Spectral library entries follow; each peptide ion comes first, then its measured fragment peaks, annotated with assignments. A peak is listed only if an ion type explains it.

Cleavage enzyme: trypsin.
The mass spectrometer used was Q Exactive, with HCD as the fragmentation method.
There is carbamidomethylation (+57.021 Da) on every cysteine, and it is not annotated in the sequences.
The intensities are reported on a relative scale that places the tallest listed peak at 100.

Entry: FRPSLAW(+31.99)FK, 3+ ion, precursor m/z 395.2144
86.097 [100] <immonium L/I>
488.261 [63] <b4>
583.287 [63] <y4>
120.081 [47] <immonium F>
173.129 [39] <SL-28 internal>
294.181 [33] <y2>
287.150 [28] <b2-17>
601.346 [25] <b5>
495.224 [25] <y3-17>
470.252 [24] <b4-18>
512.250 [23] <y3>
304.177 [20] <b2>
147.113 [19] <y1>
129.102 [18] <y1-18>
290.114 [16] <AW(+31.99) internal>
84.081 [16] <immonium K-17>
573.351 [16] <a5>
460.266 [11] <a4>
201.123 [9] <SL internal>
130.087 [8] <y1-17>
159.092 [8] <immonium W>
518.787 [7] <y8^2>
696.376 [6] <y5>
Posterior probability: 0.90